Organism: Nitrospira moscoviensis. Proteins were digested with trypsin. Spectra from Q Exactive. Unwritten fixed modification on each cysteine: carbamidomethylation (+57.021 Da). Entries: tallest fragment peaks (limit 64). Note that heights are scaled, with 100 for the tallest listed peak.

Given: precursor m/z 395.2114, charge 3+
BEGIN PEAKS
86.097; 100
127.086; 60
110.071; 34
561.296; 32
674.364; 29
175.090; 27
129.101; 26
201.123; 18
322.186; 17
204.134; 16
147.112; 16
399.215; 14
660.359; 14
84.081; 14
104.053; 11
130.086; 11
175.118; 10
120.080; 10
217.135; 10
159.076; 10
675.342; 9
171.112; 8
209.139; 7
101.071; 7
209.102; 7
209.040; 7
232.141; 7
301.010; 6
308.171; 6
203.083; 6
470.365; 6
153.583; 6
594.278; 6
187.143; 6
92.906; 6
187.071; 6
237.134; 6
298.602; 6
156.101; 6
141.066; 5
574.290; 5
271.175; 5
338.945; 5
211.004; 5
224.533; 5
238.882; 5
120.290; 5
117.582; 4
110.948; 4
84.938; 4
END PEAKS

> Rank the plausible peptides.
AMLAHVASAQGK
Confidence: 99%

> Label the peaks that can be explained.
147.112  y1
204.134  y2
561.296  y6
660.359  y7
399.215  y8(2+)
203.083  b2
129.101  y1-H2O
130.086  y1-NH3
175.090  a2
141.066  int. AS-H2O
159.076  int. AS
171.112  int. VA
209.102  int. AH
209.139  int. HV-CO
237.134  int. HV
308.171  int. AHV
322.186  int. LAH
84.081  imm(K-NH3)
86.097  imm(L/I)
101.071  imm(Q)
104.053  imm(M)
110.071  imm(H)

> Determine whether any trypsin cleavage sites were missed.
None present.